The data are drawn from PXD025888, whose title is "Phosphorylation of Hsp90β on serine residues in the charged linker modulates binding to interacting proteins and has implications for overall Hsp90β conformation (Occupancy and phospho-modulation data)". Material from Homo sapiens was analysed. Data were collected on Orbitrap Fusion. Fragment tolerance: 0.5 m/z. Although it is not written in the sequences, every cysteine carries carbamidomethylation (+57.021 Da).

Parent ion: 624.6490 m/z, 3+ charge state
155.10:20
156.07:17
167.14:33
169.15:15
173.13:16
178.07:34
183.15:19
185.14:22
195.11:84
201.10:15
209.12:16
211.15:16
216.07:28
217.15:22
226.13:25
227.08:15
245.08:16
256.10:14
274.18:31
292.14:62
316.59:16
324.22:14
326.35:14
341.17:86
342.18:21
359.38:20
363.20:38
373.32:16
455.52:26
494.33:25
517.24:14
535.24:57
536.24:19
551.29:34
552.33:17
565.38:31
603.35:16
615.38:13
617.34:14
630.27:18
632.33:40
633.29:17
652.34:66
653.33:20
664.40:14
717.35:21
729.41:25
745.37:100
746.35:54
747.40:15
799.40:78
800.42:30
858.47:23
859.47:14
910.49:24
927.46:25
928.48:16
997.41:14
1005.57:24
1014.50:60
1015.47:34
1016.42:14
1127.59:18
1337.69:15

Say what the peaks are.
155.10 (y1); 363.20 (y3); 494.33 (y4); 565.38 (y5); 652.34 (y6); 799.40 (y7); 927.46 (y8); 1014.50 (y9); 1127.59 (y10); 1337.69 (y12); 195.11 (b2); 535.24 (b5); 632.33 (b6); 316.59 (b6^2); 745.37 (b7); 373.32 (b7^2); 858.47 (b8); 910.49 (y8-NH3); 517.24 (b5-H2O); 167.14 (a2); 717.35 (a7); 274.18 (y2-H2O or b3-H2O); 292.14 (b3 or y2); 536.24 (b5 M+1); 633.29 (b6 M+1); 653.33 (y6 M+1); 746.35 (b7 M+1); 800.42 (y7 M+1); 928.48 (y8 M+1); 1015.47 (y9 M+1)

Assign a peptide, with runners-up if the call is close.
1. GHPQDPLLSQFSAMAHK(+8) (99%)

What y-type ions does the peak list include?
y1, y3, y4, y5, y6, y7, y8, y9, y10 and y12.

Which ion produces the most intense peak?
m/z 745.37: b7, the first 7 residues (GHPQDPL), charge 1+.

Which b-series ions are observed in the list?
b2, b5, b6, b7 and b8.

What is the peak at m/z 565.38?
The annotation at m/z 565.38 is y5, which stands for the last 5 residues (AMAHK), charge 1+.